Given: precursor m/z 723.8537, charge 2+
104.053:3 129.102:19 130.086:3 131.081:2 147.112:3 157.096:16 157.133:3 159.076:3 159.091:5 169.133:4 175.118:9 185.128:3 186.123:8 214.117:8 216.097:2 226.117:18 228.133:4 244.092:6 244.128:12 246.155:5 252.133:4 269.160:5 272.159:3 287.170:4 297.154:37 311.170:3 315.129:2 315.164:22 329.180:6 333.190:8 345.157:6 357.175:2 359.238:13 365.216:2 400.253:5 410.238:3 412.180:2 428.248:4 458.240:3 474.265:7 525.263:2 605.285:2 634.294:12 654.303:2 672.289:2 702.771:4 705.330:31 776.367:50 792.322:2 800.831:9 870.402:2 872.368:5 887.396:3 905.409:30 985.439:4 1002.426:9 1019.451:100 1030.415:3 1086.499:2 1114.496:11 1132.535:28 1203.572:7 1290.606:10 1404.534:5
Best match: GVSAINEAAC[Carbamidomethyl]DIAR
How sure: secure
Competing matches: none
Calculated monoisotopic mass: 1445.6933 Da; Error: -0.3 ppm; Explained intensity: 80%; Cleavages seen: 12 of 13; Protein: Betaine--homocysteine S-methyltransferase 1-like (LOC116294619, A0A6P8HSE7); Stretches of unproven order: G1-V2
Annotated peaks:
- a2, 129.102
- int SA-CO, 131.081
- b2, 157.096
- int AI-CO, 157.133
- int SA, 159.076
- y1, 175.118
- int AI, 185.128
- int NE-CO, 216.097
- b3-H2O, 226.117
- int IN, 228.133
- int NE, 244.092
- b3, 244.128
- y2, 246.155
- int SAI, 272.159
- a4, 287.170
- b4-H2O, 297.154
- int NEA, 315.129
- b4, 315.164
- int INE, 357.175
- y3, 359.238
- a5, 400.253
- b5-H2O, 410.238
- b5, 428.248
- y4, 474.265
- b6-NH3, 525.263
- y5, 634.294
- b7-NH3, 654.303
- y6, 705.330
- y7, 776.367
- y8-H2O, 887.396
- y8, 905.409
- y9-NH3, 1002.426
- y9, 1019.451
- y10, 1132.535
- y11, 1203.572
- y12, 1290.606

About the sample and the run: The analysed material came from Actinia fragacea. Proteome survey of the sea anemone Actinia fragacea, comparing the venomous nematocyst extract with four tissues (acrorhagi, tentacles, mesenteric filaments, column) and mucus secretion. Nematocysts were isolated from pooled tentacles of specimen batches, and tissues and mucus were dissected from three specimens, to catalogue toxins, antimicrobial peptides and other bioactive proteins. Sample conditions: extract: SDT buffer protein extract, trypsin digest. Enzymatic digestion was performed using trypsin. Data acquired on Q Exactive HF.